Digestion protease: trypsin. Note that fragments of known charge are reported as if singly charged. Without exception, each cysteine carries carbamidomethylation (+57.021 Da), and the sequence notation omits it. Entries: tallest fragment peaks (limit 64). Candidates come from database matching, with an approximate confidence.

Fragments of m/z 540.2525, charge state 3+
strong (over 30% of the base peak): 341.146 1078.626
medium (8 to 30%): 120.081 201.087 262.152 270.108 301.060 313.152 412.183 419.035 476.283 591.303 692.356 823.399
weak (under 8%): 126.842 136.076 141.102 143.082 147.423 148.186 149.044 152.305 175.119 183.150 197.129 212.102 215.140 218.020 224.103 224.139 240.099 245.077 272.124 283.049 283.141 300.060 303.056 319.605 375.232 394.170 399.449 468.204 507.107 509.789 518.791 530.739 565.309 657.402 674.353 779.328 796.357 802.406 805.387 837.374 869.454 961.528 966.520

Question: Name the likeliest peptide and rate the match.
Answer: QLEDYFMTDTISR, 99%

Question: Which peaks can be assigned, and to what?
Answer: imm(F) (120.081), imm(Y) (136.076), y1 (175.119), b2-H2O (224.139), y2 (262.152), y3 (375.232), b4-H2O (468.204), y4 (476.283), y5 (591.303), y6-H2O (674.353), y6 (692.356), b6-NH3 (779.328), b6 (796.357), y7-H2O (805.387), y7 (823.399)

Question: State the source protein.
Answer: NADH-ubiquinone oxidoreductase 75 kDa subunit, mitochondrial (LOC113507638, A0A7E5WZL6, Trichoplusia ni), residues 698 to 710 (shared; other genes: 1).

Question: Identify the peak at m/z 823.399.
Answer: It is y7 at m/z 823.399: the last 7 residues (MTDTISR), charge 1+.

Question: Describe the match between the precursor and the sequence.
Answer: Calculated m/z: 540.2521; error: +0.7 ppm.